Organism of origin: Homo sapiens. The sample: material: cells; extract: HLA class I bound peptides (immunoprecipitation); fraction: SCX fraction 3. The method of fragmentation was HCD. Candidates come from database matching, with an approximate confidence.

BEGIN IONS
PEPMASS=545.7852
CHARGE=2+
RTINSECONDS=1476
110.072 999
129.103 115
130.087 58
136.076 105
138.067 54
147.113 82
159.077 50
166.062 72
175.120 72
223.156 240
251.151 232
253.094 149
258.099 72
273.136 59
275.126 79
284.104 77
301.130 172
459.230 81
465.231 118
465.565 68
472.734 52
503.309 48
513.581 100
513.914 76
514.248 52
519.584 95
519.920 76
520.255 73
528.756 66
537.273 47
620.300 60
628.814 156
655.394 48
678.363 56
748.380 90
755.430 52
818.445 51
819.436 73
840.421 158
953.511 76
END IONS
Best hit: HLAELNHQ[+0.9840]K [90%]; or HLAELN[+0.9840]HQK [10%]
Modified residues: deamidation on Q8
Theoretical neutral mass: 1089.5567 Da
Protein: Prosaposin (PSAP, P07602)
Protein's organism: Homo sapiens
Residues whose order the peaks leave open: A3-N6, H7-Q8
Fragment matches, assuming the first:
110.07: imm H
129.10: y1-H2O
130.09: y1-NH3
147.11: y1
223.16: a2
251.15: b2
472.73: b8++
537.27: parent-NH3++
678.36: b6
840.42: y7
953.51: y8